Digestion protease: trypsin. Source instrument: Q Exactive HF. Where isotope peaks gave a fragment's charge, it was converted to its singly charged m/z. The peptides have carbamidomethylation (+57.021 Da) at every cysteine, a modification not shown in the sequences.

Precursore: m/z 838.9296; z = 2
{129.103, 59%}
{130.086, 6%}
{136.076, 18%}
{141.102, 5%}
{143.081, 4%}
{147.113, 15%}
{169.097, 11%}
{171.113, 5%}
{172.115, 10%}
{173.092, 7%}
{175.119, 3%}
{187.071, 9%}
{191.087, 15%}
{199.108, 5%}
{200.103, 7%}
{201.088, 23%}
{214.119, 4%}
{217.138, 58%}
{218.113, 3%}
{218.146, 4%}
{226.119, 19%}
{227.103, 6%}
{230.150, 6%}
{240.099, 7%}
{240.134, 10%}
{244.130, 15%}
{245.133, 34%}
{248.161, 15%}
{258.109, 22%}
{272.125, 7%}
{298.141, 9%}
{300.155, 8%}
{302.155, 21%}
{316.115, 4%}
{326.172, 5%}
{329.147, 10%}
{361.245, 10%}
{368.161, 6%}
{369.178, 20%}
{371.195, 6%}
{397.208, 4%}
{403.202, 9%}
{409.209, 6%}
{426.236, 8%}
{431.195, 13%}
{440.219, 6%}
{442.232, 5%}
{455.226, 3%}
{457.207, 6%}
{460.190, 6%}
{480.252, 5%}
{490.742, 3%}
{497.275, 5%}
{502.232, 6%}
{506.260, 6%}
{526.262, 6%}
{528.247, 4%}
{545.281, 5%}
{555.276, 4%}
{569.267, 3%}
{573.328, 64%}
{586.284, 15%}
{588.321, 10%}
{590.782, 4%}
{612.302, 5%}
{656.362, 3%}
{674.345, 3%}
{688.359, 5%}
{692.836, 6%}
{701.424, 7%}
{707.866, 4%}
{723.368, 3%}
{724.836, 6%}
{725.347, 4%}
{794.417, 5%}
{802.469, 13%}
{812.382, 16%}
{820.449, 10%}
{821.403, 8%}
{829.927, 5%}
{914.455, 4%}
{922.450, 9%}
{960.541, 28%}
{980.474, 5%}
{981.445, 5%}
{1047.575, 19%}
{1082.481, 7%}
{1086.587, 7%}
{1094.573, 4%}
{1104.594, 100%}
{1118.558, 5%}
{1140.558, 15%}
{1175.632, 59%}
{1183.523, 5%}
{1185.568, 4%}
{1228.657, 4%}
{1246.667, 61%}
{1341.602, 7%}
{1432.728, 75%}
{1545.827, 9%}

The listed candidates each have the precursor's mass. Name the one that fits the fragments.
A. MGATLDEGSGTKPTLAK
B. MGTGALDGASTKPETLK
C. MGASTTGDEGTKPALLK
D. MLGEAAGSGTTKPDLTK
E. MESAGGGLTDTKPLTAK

The peptide is MLGEAAGSGTTKPDLTK (D). b and y ion matches: 3 for A, 3 for B, 2 for C, 19 for D and 3 for E.

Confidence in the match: near certain
Matched peaks: 147.11 y1 +K | 248.16 y2 +T | 361.25 y3 +L | 573.33 y5 +PD | 701.42 y6 +K | 802.47 y7 +T | 960.54 y9 +GT | 1047.58 y10 +S | 1104.59 y11 +G | 1175.63 y12 +A | 588.32 y12^2 | 1246.67 y13 +A | 688.36 y14^2 +E | 1432.73 y15 +G | 1545.83 y16 +L | 245.13 b2 +ML | 302.16 b3 +G | 431.20 b4 +E | 502.23 b5 +A | 129.10 y1-H2O | 130.09 y1-NH3 | 230.15 y2-H2O | 1086.59 y11-H2O | 1228.66 y13-H2O | 707.87 y15-H2O^2 | 217.14 a2 | 403.20 a4 | 829.93 p-H2O^2 | 143.08 internal-AA | 171.11 internal-LG | 173.09 internal-EA-CO | 187.07 internal-GE | 200.10 internal-AAG | 201.09 internal-EA | 240.10 internal-GEA-H2O | 258.11 internal-GEA | 272.13 internal-EAA | 300.16 internal-LGE | 326.17 internal-PDL | 329.15 internal-GEAA | 371.20 internal-LGEA | 442.23 internal-TKPD